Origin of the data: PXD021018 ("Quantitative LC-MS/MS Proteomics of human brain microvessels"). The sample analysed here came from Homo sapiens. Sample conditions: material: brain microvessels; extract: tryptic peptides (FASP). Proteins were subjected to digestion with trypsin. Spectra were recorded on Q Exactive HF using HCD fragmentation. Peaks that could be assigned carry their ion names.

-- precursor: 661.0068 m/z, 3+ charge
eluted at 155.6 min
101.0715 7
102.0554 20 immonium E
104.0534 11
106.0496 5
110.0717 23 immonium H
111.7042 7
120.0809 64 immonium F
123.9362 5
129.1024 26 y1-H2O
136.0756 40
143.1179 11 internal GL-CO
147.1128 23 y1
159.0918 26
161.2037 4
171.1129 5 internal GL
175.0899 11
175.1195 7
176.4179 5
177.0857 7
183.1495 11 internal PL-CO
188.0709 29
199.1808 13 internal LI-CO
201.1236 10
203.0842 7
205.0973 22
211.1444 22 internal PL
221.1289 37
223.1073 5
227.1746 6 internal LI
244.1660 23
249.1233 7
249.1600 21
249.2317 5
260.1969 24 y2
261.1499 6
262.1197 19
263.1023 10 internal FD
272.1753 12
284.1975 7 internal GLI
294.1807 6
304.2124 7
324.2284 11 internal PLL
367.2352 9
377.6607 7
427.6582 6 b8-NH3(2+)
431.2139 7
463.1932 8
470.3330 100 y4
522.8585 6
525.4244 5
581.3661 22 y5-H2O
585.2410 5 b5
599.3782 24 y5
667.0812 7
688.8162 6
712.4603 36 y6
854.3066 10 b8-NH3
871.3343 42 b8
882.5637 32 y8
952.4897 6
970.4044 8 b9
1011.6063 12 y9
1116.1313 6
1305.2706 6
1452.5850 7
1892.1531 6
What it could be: {"GNHEFDNGVEGLIEPLLK": "high"}
Theoretical neutral mass: 1979.9953 Da; Precursor mass error: +1.7 ppm; Cleavages seen: 9 of 17; Observed mass: 1979.999 Da; Order taken from the database: G1-F5, D6-G8, G11-L12, P15-L16